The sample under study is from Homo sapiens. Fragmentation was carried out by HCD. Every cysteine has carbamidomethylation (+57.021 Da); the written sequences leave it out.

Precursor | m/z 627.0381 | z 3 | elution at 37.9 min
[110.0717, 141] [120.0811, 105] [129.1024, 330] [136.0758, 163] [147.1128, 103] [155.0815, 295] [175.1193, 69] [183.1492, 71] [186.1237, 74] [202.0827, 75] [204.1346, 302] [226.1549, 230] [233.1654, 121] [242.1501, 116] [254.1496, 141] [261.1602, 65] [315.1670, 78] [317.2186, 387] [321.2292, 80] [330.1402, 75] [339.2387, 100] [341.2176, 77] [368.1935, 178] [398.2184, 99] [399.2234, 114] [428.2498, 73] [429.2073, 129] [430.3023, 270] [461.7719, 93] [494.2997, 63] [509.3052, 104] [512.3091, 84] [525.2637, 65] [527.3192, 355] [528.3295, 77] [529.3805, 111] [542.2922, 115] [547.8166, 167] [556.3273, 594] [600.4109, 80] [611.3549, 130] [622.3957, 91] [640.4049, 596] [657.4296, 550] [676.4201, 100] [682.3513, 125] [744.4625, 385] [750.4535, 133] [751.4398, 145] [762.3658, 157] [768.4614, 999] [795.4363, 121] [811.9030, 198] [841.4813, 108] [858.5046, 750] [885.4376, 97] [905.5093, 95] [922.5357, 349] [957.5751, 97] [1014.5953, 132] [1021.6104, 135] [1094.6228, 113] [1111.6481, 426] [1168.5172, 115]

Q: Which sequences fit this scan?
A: KPLSTLQPGVNSGAVILGK
Probability correct: 99%

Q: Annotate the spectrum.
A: 147.1128 y1, 204.1346 y2, 317.2186 y3, 430.3023 y4, 600.4109 y6, 657.4296 y7, 744.4625 y8, 858.5046 y9, 957.5751 y10, 1014.5953 y11, 1111.6481 y12, 556.3273 y12++, 226.1549 b2, 339.2387 b3, 527.3192 b5, 640.4049 b6, 768.4614 b7, 922.5357 b9, 461.7719 b9++, 1021.6104 b10, 129.1024 y1-H2O, 186.1237 y2-H2O, 841.4813 y9-NH3, 1094.6228 y12-NH3, 547.8166 y12-NH3++, 611.3549 y13-H2O++, 321.2292 b3-H2O, 509.3052 b5-H2O, 622.3957 b6-H2O, 750.4535 b7-H2O, 751.4398 b7-NH3, 905.5093 b9-NH3, 155.0815 internal PG, 202.0827 internal NS, 242.1501 internal LQ, 254.1496 internal PGV, 315.1670 internal SGAV, 330.1402 internal NSGA, 341.2176 internal GAVI, 368.1935 internal PGVN, 399.2234 internal PLST, 512.3091 internal PLSTL

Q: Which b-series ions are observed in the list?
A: b2, b3, b5, b6, b7, b9 and b10.

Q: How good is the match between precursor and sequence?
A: -0.7 ppm, based on a calculated m/z of 627.0386.

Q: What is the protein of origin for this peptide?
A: Tetratricopeptide repeat protein 5 (TTC5, Q8N0Z6), residues 322 to 340.